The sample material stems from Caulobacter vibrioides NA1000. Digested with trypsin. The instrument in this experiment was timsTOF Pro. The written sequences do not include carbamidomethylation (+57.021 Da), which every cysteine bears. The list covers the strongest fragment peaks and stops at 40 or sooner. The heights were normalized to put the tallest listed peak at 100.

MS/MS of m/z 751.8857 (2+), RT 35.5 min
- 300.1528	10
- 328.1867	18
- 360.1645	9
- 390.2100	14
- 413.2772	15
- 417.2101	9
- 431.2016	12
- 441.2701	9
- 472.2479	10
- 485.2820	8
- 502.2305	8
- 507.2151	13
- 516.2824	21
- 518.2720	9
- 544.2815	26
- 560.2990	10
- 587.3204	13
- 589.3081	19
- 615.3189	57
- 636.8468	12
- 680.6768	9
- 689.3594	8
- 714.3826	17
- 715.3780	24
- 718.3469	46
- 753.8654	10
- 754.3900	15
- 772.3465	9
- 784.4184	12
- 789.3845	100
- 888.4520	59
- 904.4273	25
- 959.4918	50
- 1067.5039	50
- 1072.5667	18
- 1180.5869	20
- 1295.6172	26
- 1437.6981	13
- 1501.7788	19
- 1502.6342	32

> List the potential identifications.
AMVELAVAEAQGASR, firm

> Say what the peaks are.
m/z 390.21: y4
m/z 518.27: y5 +Q
m/z 589.31: y6 +A
m/z 718.35: y7 +E
m/z 789.38: y8 +A
m/z 888.45: y9 +V
m/z 959.49: y10 +A
m/z 1072.57: y11 +L
m/z 431.20: b4
m/z 544.28: b5 +L
m/z 615.32: b6 +A
m/z 714.38: b7 +V
m/z 772.35: y8-17
m/z 516.28: a5
m/z 587.32: a6

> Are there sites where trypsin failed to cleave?
None were missed.

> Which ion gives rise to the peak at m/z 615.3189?
The identity of the m/z 615.3189 peak is b6: the first 6 residues (AMVELA), charge 1+.